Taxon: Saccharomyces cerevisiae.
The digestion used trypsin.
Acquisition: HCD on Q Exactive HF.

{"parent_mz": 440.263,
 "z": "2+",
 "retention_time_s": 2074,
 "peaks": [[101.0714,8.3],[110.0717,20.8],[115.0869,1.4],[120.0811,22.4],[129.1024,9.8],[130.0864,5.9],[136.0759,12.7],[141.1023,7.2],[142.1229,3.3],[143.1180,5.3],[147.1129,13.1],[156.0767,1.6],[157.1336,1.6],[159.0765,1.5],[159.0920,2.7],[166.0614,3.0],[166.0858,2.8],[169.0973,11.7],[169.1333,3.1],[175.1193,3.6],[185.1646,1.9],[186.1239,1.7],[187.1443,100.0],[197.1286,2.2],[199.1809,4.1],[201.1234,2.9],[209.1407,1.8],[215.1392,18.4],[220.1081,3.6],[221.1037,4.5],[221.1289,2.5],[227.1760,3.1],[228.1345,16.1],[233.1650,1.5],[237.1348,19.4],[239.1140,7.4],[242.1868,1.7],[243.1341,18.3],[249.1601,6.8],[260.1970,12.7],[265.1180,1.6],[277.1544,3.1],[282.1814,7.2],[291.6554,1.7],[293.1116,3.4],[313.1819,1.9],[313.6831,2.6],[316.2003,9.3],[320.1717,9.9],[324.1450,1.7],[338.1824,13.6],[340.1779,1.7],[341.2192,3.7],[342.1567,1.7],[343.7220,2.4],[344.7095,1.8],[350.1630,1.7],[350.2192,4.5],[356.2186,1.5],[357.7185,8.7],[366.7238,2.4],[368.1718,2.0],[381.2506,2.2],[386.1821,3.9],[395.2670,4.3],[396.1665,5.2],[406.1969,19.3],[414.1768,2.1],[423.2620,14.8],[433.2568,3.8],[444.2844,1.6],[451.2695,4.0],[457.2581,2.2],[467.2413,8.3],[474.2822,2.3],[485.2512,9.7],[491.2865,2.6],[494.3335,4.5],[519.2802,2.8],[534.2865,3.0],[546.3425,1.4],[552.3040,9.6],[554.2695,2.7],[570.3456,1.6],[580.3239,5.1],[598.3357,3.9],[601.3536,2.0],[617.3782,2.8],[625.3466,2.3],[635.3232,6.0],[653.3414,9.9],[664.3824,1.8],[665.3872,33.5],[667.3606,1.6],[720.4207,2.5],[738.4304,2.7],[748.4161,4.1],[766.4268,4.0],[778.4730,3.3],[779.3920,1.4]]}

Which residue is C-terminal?
K, lysine.

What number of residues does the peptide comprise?
7 residues.

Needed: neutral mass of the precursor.
The m/z less the proton mass (1.00728), all multiplied by 2, is 878.511 Da.

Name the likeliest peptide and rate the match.
TLLEYLK
Conf.: confident, 99%
Next best: none found

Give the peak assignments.
129.1024: y(1)-18
130.0864: y(1)-17
136.0759: Imm-Y
147.1129: y(1)
187.1443: a(2)
197.1286: b(2)-18
215.1392: b(2)
242.1868: y(2)-18
260.1970: y(2)
356.2186: internal-LLE
406.1969: internal-LEY
423.2620: y(3)
519.2802: internal-LLEY
552.3040: y(4)
665.3872: y(5)
778.4730: y(6)

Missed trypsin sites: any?
Missed sites: 0.

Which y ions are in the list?
y1, y2, y3, y4, y5 and y6.

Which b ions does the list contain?
b2.